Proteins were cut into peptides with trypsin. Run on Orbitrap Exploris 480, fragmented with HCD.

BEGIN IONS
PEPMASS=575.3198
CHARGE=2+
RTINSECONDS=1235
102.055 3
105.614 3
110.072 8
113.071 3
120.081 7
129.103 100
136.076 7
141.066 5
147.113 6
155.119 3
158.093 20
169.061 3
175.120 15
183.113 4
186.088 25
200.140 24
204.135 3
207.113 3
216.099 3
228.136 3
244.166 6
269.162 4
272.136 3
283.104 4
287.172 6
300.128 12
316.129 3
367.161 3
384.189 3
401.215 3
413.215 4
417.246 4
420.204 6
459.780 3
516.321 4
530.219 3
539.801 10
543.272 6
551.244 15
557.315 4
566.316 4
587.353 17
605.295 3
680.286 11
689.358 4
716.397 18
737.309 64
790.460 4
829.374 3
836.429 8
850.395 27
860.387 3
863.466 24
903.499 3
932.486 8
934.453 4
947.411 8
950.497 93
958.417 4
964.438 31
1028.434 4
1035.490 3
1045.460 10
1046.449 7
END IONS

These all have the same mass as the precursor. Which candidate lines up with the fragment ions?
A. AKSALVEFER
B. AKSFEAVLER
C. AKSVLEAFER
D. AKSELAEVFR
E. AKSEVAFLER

AKSFEAVLER, choice B. b and y ions that find a matching peak: 6 for A, 10 for B, 6 for C, 6 for D and 7 for E.

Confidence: very high, 99%
Fragment ions:
102.055 imm E
120.081 imm F
158.093 y1-NH3
175.120 y1
183.113 b2-NH3
200.140 b2
269.162 b3-H2O
287.172 b3
417.246 y3
516.321 y4
539.801 y9²⁺
566.316 parent-H2O²⁺
587.353 y5
716.397 y6
863.466 y7
932.486 y8-H2O
950.497 y8
Another precursor seems to contribute: NANLGEMMNR (2+, m/z 575.26): b2 186.088, b4 413.215, y3 420.204, y4 551.244, y5 680.286, y6 737.309, y7 850.395, y8 964.438